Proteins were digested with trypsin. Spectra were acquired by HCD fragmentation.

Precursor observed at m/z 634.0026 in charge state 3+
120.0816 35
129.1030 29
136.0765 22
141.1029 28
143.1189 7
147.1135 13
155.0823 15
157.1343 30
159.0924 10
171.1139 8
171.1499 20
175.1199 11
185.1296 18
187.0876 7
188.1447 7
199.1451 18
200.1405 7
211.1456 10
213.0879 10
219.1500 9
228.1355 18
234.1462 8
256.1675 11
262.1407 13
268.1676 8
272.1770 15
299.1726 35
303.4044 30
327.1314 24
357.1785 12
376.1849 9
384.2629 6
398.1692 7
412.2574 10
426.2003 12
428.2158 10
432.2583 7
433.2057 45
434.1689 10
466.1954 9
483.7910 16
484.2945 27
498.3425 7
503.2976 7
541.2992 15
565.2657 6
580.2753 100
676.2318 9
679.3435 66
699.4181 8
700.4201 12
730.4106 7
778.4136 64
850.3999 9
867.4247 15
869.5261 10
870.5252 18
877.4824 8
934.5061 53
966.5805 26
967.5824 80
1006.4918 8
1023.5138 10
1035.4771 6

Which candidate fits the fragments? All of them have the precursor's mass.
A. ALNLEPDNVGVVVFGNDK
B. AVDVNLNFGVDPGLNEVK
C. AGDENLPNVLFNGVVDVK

ALNLEPDNVGVVVFGNDK, choice A. Ion matches (b and y): 15 for A, 2 for B and 4 for C.

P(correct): 99%
Fragment assignments:
  120.0816 Imm-F
  129.1030 y1-H2O
  147.1135 y1
  157.1343 a2
  171.1499 internal-VV-CO
  185.1296 b2
  199.1451 internal-VV
  200.1405 internal-LN-CO
  213.0879 internal-PD
  228.1355 internal-LN
  256.1675 internal-VGV
  262.1407 y2
  299.1726 b3
  327.1314 internal-PDN
  357.1785 internal-NLE
  376.1849 y3
  384.2629 a4
  412.2574 b4
  426.2003 internal-PDNV
  433.2057 y4
  434.1689 internal-FGND
  541.2992 b5
  580.2753 y5
  679.3435 y6
  778.4136 y7
  850.3999 b8-NH3
  867.4247 b8
  877.4824 y8
  934.5061 y9
  1006.4918 b10-NH3
  1023.5138 b10